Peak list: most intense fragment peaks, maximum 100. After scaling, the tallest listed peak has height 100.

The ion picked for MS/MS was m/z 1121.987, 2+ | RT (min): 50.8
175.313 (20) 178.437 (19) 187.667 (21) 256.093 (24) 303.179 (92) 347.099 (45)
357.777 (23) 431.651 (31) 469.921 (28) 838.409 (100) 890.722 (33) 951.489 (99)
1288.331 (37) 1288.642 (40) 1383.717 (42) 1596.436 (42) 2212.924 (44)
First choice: AC[Carbamidomethyl]DLNDGDGC[Carbamidomethyl]TILGSLYDAGR - 0.60; or none of these - 0.40
Peak annotations:
* 303.179 = y3
* 347.099 = b3
* 838.409 = y8
* 951.489 = y9

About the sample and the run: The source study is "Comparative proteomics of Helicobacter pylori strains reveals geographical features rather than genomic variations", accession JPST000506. Sample details: organism: Helicobacter pylori. Peptides were generated by digestion with trypsin.